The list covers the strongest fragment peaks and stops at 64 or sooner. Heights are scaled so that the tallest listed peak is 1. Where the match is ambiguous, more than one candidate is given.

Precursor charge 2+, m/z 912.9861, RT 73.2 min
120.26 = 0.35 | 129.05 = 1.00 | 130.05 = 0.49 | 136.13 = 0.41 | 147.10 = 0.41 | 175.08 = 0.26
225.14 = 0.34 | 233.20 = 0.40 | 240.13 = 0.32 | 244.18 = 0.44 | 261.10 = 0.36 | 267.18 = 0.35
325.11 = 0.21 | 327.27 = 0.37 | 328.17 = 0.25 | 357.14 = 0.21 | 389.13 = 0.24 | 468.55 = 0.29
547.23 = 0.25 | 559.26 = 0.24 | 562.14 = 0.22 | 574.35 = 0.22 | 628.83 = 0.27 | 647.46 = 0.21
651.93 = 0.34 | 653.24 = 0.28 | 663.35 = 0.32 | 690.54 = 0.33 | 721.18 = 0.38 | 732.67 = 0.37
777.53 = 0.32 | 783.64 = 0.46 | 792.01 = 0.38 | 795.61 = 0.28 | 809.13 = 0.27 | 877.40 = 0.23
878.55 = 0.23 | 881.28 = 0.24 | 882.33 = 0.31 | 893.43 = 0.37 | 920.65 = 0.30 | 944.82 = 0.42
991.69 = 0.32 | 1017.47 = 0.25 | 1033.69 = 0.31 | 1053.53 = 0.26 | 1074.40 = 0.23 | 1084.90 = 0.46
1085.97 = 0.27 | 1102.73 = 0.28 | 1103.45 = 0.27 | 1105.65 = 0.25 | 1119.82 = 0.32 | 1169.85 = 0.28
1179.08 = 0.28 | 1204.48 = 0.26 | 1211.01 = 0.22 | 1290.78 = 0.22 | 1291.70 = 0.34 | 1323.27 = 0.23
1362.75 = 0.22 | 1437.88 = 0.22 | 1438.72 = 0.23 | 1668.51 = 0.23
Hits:
- FLQGPYQNTIGAAFVAK 0.99
Modifications: none
Formula: C86H129N21O23
Calculated monoisotopic mass: 1823.9570 Da
Precursor mass error: +0.3 ppm
Backbone bonds with an ion: 8 of 16
Protein: Ras-related protein Rab-24 (rab24.L, Q66KZ7)
Species: Xenopus laevis
Matched peaks: 129.05 = y1-H2O, 136.13 = Imm-Y, 147.10 = y1, 233.20 = a2, 261.10 = b2, 389.13 = b3, 663.35 = y7, 690.54 = y13^2, 877.40 = y9, 991.69 = y10, 1290.78 = b12, 1362.75 = y13-NH3

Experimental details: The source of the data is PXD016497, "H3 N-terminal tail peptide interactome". The origin of the sample is Xenopus laevis. Sample conditions: material: egg extract; extract: biotinylated H3.3 N-terminal tail peptide pull-down, streptavidin beads. The enzyme used for digestion was trypsin. The measurements used Orbitrap Fusion as the mass spectrometer and HCD for fragmentation. MS2 resolution: low (0.5 m/z tolerance).